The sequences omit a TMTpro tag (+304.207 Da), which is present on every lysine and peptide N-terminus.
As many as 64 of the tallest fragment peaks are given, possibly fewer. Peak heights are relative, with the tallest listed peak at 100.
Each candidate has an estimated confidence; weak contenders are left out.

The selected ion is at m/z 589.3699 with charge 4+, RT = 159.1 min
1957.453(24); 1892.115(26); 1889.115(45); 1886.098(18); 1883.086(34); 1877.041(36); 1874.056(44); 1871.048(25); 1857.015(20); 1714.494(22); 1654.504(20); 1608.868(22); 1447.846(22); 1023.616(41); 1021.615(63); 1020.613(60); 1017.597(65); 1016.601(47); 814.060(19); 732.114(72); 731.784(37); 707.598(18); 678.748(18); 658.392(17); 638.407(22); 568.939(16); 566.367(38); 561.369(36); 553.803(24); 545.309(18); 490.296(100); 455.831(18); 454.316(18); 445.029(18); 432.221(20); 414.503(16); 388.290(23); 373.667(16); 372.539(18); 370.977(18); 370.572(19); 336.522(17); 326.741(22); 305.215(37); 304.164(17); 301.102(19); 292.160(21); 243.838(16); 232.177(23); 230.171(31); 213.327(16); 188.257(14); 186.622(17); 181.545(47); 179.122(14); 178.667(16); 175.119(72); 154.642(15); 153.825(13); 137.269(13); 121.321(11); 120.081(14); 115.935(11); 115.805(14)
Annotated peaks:
| m/z | ion |
|---|---|
| 175.119 | y1 |
| 304.164 | y2 |
| 432.221 | y3 |
| 545.309 | y4 |
| 658.392 | y5 |
| 1447.846 | y9 |
| 454.316 | b3 2+ |
| 566.367 | b7 3+ |
| 305.215 | whole tag |
Sequence: GLKEVEKLIQER [highly likely]
Cleavages seen: 6 of 11; Protein: Creatine kinase U-type, mitochondrial (Ckmt1, P30275); Residues: 290-301; Residues whose order the peaks leave open: G1-K3, E4-K7

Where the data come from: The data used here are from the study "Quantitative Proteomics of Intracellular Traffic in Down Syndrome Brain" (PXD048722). The sample under study is from Mus musculus. The study asks whether chronic fluoxetine treatment in young adulthood changes the synaptic proteome of the cerebral cortex in the Ts65Dn Down syndrome mouse model compared with euploid littermates. Male trisomic and euploid mice received fluoxetine or water from 28 to 88 days of age (4 per group), and synaptic fractions were compared by multiplexed quantitative proteomics. Experimental condition: strain: Ts65Dn x B6C3F1 offspring; material: cerebral cortex synaptic fraction; extract: Triton-insoluble synaptic fraction. Protease for the digest: trypsin. MS used: Orbitrap Fusion.